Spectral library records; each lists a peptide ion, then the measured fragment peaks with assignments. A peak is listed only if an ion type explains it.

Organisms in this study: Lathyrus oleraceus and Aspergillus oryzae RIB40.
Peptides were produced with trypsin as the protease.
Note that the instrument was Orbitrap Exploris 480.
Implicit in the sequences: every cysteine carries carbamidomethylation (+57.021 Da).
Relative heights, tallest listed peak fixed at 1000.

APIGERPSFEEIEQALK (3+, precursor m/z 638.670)
120.08 : 28 = F immonium
129.10 : 82 = y1-H2O
130.09 : 51 = y1-NH3
141.10 : 329 = a2
147.11 : 144 = y1
169.10 : 303 = b2
183.15 : 263 = int(PI-CO)
211.14 : 65 = int(PI)
240.10 : 20 = int(EQ-H2O)
258.11 : 17 = int(EQ)
260.20 : 82 = y2
282.18 : 24 = b3
331.23 : 45 = y3
459.29 : 47 = y4
588.35 : 50 = y5
607.29 : 48 = b11^2
614.99 : 393 = y16^3
701.42 : 51 = y6
723.89 : 35 = y12^2
788.41 : 36 = y13^2
792.39 : 24 = b14^2
807.91 : 31 = y14-H2O^2
808.41 : 62 = y14-NH3^2
816.92 : 1000 = y14^2
830.46 : 51 = y7
864.46 : 19 = y15-H2O^2
864.95 : 23 = y15-NH3^2
873.46 : 673 = y15^2
921.98 : 120 = y16^2
959.51 : 26 = y8
1213.59 : 33 = b11
1290.66 : 31 = y11
Confidence: 99%

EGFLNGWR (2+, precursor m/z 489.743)
120.08 : 1000 = F immonium
159.09 : 111 = W immonium
169.06 : 88 = b2-H2O
175.12 : 234 = y1
187.07 : 96 = b2
418.22 : 275 = y3
515.23 : 178 = y4-NH3
532.26 : 667 = y4
645.35 : 431 = y5
792.42 : 154 = y6
Confidence: 99%

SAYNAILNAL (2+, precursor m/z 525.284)
131.08 : 738 = a2
132.10 : 866 = y1
136.08 : 787 = Y immonium
159.08 : 413 = b2
203.14 : 612 = y2
299.17 : 464 = y3-H2O
489.22 : 285 = b5-H2O
507.22 : 1000 = b5
592.31 : 271 = a6
620.31 : 541 = b6
Confidence: 99%

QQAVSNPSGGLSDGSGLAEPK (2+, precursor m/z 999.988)
240.10 : 132 = b2-NH3
244.17 : 347 = y2
257.12 : 175 = b2
310.15 : 69 = b3-H2O
311.13 : 336 = b3-NH3
328.16 : 179 = b3
355.20 : 87 = y3-H2O
409.22 : 146 = b4-H2O
410.21 : 144 = b4-NH3
427.23 : 81 = b4
497.24 : 78 = b5-NH3
610.30 : 100 = b6-H2O
611.28 : 136 = b6-NH3
629.30 : 64 = y14-NH3^2
686.34 : 139 = y15^2
758.41 : 175 = y8
960.46 : 141 = y10
990.98 : 282 = precursor-H2O^2
1130.58 : 72 = y12
1187.59 : 122 = y13
1353.66 : 80 = y15-H2O
1371.68 : 1000 = y15
1485.73 : 222 = y16
1572.76 : 343 = y17
1742.89 : 86 = y19
Confidence: 99%